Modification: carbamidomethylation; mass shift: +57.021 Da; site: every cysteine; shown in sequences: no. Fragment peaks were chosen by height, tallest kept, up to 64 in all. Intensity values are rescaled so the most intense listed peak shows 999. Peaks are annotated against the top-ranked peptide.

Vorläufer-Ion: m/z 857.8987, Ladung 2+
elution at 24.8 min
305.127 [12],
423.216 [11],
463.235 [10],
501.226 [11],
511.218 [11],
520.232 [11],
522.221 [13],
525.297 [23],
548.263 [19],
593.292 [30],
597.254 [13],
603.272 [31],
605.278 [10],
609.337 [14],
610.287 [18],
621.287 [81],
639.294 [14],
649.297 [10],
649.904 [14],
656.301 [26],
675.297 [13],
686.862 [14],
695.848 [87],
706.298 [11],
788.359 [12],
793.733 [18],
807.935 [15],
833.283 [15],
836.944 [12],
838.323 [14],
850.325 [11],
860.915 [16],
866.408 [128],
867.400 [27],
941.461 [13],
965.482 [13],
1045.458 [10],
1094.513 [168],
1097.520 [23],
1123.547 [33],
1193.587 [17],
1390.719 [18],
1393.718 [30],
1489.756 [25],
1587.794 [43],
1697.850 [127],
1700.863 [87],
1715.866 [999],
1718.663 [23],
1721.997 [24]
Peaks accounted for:
1094.513: y10
1193.587: y11
522.221: b5
621.287: b6
675.297: y6-NH3
603.272: b6-H2O
593.292: a6
Proposed sequence: TAADYVPSAFNSQSTR, 0.60
Measured neutral mass: 1713.783 Da

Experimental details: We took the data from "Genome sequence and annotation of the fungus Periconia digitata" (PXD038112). The sample under study is from Periconia digitata. Recorded for this sample: strain: Y3 (CNCM I-4278); material: mycelium. Digestion enzyme: trypsin. Instrument = timsTOF Pro.